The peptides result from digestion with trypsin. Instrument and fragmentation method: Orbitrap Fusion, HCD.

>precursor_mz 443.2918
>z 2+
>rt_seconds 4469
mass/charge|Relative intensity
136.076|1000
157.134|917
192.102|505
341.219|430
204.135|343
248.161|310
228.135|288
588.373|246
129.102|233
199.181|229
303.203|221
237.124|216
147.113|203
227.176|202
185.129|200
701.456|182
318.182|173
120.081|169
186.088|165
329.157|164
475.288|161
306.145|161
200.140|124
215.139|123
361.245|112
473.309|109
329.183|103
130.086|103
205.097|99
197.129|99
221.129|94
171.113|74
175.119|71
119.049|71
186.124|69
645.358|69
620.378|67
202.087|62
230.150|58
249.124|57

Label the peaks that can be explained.
147.113,y1 +K
248.161,y2 +T
361.245,y3 +I
475.288,y4 +N
588.373,y5 +L
701.456,y6 +I
185.129,b2 +AI
129.102,y1-H2O
130.086,y1-NH3
230.150,y2-H2O
157.134,a2
329.183,internal NIT
341.219,internal ILN

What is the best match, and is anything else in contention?
* AIILNITK (confidence 99%)

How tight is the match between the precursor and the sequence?
The error is -0.5 ppm, given a calculated m/z of 443.2920.

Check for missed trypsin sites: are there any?
Missed cleavages: none.